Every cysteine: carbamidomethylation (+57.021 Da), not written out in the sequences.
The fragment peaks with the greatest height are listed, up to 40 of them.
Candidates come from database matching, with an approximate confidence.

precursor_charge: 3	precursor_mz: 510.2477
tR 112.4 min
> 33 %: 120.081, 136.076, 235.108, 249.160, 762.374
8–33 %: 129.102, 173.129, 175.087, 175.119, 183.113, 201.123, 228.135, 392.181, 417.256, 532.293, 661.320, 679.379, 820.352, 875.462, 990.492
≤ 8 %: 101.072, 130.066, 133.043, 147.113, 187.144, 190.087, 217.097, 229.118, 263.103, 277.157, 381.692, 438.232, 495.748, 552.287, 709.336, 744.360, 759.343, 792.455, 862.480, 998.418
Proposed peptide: DFYLDLTEDNRK, high
Modifications: none | Elemental formula: C67H101N17O24 | Matched intensity: 74% | Backbone bonds with an ion: 8 of 11 | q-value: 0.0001 | Order not fixed by the main ion series: D1-F2, E8-D9, N10-R11
Assigned peaks: [(120.081, "imm(F)"), (129.102, "y1-H2O"), (136.076, "imm(Y)"), (147.113, "y1"), (201.123, "internal LD-CO"), (229.118, "internal LD"), (235.108, "a2"), (249.160, "internal YL-CO"), (263.103, "b2"), (277.157, "internal YL"), (381.692, "y6²⁺"), (392.181, "internal YLD"), (417.256, "y3"), (438.232, "y7²⁺"), (495.748, "y8²⁺"), (552.287, "y9²⁺"), (661.320, "y5"), (744.360, "y6-H2O"), (762.374, "y6"), (875.462, "y7"), (990.492, "y8")]

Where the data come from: The protease used was trypsin. Spectra from Q Exactive.